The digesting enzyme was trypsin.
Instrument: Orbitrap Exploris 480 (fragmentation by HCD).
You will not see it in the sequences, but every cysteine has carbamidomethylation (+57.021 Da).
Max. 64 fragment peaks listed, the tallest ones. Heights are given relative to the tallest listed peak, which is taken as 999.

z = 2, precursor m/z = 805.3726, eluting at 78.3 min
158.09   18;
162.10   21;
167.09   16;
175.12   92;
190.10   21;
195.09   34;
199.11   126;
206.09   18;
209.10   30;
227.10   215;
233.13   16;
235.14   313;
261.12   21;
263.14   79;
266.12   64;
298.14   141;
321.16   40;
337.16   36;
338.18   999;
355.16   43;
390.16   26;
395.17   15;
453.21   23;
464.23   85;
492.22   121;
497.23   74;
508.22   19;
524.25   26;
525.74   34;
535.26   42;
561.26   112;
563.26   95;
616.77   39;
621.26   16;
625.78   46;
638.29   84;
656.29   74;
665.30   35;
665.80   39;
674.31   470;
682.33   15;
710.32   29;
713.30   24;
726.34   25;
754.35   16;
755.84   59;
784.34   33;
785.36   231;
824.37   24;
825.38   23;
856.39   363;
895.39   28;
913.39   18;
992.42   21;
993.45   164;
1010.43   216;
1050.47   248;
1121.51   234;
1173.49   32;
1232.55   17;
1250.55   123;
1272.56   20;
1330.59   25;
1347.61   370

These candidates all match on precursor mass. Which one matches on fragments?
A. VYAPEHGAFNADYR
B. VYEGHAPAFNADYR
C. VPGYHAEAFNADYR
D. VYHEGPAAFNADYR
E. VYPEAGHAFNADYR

E, VYPEAGHAFNADYR. Ion types: b and y; matched: 16 for A, 14 for B, 11 for C, 15 for D and 22 for E.

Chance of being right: 99%
Peaks accounted for: 158.09 y1-NH3; 167.09 int GH-CO; 175.12 y1; 195.09 int GH; 199.11 int PE-CO; 209.10 int HA; 227.10 int PE; 233.13 int YP-CO; 235.14 a2; 261.12 int YP; 263.14 b2; 266.12 int AGH; 298.14 int PEA; 321.16 y2-NH3; 337.16 int AGHA; 338.18 y2; 355.16 int PEAG; 390.16 int YPE; 395.17 int EAGH; 453.21 y3; 492.22 int PEAGH; 497.23 y8++; 524.25 y4; 525.74 y9++; 561.26 y10++; 563.26 int PEAGHA; 616.77 y11-H2O++; 621.26 y5-NH3; 625.78 y11++; 638.29 y5; 665.30 y12-H2O++; 665.80 y12-NH3++; 674.31 y12++; 754.35 b7; 755.84 y13++; 785.36 y6; 825.38 b8; 856.39 y7; 993.45 y8; 1050.47 y9; 1121.51 y10; 1232.55 y11-H2O; 1250.55 y11; 1272.56 b12; 1330.59 y12-NH3; 1347.61 y12